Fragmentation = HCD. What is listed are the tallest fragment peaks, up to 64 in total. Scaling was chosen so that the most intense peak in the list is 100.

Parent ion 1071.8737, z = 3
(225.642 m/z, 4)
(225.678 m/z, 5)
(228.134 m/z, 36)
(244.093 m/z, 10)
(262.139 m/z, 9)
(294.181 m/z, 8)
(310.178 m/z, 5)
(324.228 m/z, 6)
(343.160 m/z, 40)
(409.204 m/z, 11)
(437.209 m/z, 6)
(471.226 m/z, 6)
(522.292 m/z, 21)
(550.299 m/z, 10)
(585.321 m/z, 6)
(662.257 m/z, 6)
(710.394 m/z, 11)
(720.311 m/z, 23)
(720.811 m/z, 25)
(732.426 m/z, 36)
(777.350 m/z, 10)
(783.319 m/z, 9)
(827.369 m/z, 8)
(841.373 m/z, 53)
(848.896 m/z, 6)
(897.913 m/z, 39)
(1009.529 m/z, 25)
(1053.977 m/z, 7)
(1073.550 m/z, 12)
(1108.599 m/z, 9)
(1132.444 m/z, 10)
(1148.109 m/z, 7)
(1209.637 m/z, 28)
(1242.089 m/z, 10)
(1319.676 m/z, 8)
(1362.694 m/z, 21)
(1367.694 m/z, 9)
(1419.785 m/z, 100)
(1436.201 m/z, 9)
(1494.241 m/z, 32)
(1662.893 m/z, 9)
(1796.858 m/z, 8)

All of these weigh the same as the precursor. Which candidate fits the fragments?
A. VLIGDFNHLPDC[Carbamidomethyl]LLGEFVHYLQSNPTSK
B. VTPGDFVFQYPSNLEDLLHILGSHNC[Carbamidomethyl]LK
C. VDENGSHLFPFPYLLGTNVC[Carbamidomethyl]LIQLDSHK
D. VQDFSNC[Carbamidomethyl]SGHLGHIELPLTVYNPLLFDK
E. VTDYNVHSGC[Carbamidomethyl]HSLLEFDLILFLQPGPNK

Answer: D (VQDFSNC[Carbamidomethyl]SGHLGHIELPLTVYNPLLFDK).

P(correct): 99%
What each peak is: b2 at 228.134, internal QD at 244.093, y2 at 262.139, internal LPL at 324.228, b3 at 343.160, y3 at 409.204, y4 at 522.292, y12++ at 710.394, b13++ at 720.311, b13++ isotope at 720.811, y6 at 732.426, b15++ at 841.373, b16++ at 897.913, y8 at 1009.529, y9 at 1108.599, b10 at 1132.444, y10 at 1209.637, y24++ at 1362.694, y12 at 1419.785, y25++ at 1436.201